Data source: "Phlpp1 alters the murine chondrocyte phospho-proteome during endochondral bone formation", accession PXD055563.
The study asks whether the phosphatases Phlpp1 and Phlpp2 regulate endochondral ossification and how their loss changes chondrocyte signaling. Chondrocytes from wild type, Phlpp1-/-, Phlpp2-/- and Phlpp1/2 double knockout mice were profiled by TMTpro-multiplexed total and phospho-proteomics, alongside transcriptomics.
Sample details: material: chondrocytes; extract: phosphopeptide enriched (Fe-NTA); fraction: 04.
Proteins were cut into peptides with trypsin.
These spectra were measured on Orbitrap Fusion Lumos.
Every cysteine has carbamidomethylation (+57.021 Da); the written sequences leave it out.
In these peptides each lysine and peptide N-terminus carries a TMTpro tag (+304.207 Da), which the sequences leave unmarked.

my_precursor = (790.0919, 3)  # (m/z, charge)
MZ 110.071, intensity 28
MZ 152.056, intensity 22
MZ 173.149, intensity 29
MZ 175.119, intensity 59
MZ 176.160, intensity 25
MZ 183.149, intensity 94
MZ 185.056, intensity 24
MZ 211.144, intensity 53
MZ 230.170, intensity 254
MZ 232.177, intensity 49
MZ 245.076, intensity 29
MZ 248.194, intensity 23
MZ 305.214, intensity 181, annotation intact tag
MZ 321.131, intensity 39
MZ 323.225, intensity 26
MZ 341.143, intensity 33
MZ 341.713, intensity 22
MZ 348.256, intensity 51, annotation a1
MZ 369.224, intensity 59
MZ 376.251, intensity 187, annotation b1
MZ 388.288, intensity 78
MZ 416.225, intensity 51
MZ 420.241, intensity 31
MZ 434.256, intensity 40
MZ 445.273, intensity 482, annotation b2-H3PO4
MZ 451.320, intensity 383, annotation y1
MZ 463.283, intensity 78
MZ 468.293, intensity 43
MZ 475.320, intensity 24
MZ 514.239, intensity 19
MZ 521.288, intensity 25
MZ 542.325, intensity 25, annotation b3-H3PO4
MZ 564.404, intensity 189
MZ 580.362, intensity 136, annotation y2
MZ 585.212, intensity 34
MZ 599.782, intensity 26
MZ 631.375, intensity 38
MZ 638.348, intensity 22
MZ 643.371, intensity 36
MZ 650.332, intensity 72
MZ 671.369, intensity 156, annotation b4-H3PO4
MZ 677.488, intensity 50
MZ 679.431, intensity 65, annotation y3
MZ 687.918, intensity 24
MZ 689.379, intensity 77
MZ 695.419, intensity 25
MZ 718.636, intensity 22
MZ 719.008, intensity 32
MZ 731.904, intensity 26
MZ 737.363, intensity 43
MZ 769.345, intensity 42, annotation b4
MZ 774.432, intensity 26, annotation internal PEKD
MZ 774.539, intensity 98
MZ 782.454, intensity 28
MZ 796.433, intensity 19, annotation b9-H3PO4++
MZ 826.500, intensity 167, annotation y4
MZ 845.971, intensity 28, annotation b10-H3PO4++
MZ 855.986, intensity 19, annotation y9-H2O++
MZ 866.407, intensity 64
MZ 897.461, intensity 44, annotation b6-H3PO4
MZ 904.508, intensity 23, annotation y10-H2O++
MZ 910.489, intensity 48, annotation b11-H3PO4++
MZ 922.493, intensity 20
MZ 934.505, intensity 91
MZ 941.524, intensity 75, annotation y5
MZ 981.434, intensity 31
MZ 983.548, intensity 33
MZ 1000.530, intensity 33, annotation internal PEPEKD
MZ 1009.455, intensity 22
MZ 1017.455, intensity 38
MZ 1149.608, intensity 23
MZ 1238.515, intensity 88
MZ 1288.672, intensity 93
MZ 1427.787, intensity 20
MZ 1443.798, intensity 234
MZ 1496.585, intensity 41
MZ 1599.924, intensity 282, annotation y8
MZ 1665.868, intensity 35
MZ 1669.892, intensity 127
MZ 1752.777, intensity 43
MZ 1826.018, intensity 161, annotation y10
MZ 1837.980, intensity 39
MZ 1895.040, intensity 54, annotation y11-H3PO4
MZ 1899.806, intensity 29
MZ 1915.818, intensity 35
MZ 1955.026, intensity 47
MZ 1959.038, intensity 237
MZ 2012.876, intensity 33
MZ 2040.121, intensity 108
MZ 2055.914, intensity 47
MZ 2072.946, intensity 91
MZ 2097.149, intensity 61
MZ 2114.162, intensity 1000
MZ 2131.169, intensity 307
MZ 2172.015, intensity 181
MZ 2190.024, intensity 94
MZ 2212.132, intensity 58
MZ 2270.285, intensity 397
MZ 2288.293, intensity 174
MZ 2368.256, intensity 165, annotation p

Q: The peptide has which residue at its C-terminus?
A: K = lysine.

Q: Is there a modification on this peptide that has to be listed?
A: Yes. On the peptide: phosphorylation on S2.

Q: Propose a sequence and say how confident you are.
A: AS(+79.97)PEPEKDFVEK
Posterior probability: 0.99
Other possibilities: none

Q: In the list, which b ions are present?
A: b1 and b4.

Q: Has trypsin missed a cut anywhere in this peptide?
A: 1 found, after K7.

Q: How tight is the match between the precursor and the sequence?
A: Calculation gives m/z 790.0921, hence an error of -0.3 ppm.

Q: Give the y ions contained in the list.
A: y1, y2, y3, y4, y5, y8 and y10.